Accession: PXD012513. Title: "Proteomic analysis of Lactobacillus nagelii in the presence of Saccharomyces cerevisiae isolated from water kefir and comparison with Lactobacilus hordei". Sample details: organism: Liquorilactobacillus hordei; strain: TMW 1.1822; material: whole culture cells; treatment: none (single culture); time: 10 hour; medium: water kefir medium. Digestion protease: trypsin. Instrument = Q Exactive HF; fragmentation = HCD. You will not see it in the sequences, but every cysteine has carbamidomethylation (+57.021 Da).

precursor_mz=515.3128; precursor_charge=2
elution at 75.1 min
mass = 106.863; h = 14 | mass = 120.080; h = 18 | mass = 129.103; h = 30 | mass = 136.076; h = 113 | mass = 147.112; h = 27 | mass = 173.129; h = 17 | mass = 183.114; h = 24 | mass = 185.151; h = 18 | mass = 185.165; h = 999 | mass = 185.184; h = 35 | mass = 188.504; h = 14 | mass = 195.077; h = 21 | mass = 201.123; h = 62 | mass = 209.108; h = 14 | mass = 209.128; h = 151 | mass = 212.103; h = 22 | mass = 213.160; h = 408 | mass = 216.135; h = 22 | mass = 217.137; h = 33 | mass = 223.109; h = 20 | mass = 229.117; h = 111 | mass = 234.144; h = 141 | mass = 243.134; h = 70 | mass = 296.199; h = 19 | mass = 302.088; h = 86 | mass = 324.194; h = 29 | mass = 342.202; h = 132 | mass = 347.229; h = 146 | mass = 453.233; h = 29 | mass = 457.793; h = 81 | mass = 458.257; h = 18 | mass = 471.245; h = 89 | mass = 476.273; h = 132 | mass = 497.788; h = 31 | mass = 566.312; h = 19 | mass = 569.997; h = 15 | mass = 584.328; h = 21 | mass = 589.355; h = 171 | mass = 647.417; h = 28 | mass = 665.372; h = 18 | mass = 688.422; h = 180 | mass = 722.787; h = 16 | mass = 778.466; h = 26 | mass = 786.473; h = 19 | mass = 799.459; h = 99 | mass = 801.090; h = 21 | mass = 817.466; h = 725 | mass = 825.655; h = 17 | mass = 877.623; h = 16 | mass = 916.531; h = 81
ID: LVEVIELSK
Reliability: very strong
Theoretical neutral mass: 1028.6118 Da
Mass error: -0.7 ppm
Explained intensity: 80%
Bonds covered: 8 of 8
Protein match: CTP synthase (pyrG, A0A3S6QNI2)
Location: 490-498
Annotated peaks: 129.10 y1-H2O | 147.11 y1 | 173.13 internal-LS-CO | 183.11 internal-LS-H2O | 185.17 a2 | 201.12 internal-LS | 213.16 b2 | 216.14 y2-H2O | 229.12 internal-VE | 234.14 y2 | 243.13 internal-IE | 324.19 b3-H2O | 342.20 b3 | 347.23 y3 | 458.26 y4-H2O | 471.25 internal-EVIE | 476.27 y4 | 589.36 y5 | 688.42 y6 | 778.47 b7-H2O | 799.46 y7-H2O | 817.47 y7 | 916.53 y8